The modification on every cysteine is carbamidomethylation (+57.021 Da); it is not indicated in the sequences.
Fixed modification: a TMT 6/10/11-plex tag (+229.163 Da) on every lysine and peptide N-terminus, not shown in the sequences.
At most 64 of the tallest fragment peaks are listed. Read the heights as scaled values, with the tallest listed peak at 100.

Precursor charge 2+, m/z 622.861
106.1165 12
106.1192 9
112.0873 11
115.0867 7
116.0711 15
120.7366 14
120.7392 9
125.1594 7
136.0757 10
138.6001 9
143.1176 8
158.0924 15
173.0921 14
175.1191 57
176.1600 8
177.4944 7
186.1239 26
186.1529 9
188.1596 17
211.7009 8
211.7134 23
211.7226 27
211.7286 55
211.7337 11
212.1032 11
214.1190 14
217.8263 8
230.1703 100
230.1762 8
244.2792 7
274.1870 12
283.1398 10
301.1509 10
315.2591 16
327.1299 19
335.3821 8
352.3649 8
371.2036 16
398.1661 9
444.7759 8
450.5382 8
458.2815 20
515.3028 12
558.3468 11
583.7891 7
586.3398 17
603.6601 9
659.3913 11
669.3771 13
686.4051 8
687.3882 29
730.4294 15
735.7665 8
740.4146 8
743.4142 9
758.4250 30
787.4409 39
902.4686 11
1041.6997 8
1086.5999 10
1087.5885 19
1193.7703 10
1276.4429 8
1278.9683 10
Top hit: LDGATAVNVR, very high
Modifications: only the fixed ones
Calculated mass: 1243.7087 Da
Share of listed intensity explained: 46%
Protein: SWI/SNF-related matrix-associated actin-dependent regulator of chromatin subfamily A containing DEAD/H box 1 homolog (Etl1, Q9VL72)
Residues: 698-707
Species: Drosophila melanogaster
Residues whose order the peaks leave open: V7-N8
Fragment annotation: 230.1703 intact tag, 175.1191 y1, 787.4409 y8, 758.4250 b6, 687.3882 b5, 458.2815 b2, 586.3398 b4, 315.2591 a1, 371.2036 y3-NH3, 158.0924 y1-NH3, 730.4294 a6, 669.3771 b5-H2O, 515.3028 b3, 274.1870 y2, 558.3468 a4, 659.3913 a5, 902.4686 y9, 112.0873 immonium R-NH3, 301.1509 internal-GATA, 740.4146 b6-H2O

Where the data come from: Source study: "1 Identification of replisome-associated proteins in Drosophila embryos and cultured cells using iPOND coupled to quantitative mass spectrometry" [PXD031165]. The sample analysed here came from Drosophila melanogaster. Proteolytic enzyme: trypsin. Spectra were acquired by HCD fragmentation.